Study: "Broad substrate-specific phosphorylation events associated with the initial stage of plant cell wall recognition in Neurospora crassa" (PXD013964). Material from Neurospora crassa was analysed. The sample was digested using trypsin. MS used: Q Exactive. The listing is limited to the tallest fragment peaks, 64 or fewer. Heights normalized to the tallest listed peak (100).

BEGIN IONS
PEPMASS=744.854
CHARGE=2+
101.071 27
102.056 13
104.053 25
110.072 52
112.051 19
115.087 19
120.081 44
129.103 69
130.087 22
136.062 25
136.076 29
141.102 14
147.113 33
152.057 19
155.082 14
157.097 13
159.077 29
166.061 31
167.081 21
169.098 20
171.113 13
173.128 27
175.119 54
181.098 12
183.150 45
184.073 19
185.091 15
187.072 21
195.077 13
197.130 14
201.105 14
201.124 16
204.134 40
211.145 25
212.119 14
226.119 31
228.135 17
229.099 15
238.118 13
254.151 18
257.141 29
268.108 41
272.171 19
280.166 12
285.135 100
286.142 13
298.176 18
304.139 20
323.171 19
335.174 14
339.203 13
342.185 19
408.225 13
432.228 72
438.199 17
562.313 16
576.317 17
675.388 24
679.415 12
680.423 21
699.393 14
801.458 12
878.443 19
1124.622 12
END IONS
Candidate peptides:
1) FHPIGAS(+79.97)PAVPMGK (high)
Modified residues: phosphorylation on S7; Molecular formula: C65H102N17O19PS; Theoretical neutral mass: 1487.6996 Da; Share of listed intensity explained: 34%; Bonds covered: 6 of 13; Species: Neurospora crassa; Order not shown by the fragments: F1-H2, P3-S7, P8-V10
Ions assigned:
m/z 147.113: y1
m/z 204.134: y2
m/z 335.174: y3
m/z 432.228: y4
m/z 699.393: y7
m/z 285.135: b2
m/z 129.103: y1-H2O
m/z 130.087: y1-NH3
m/z 257.141: a2
m/z 339.203: int PIGA
m/z 104.053: immonium M
m/z 110.072: immonium H
m/z 120.081: immonium F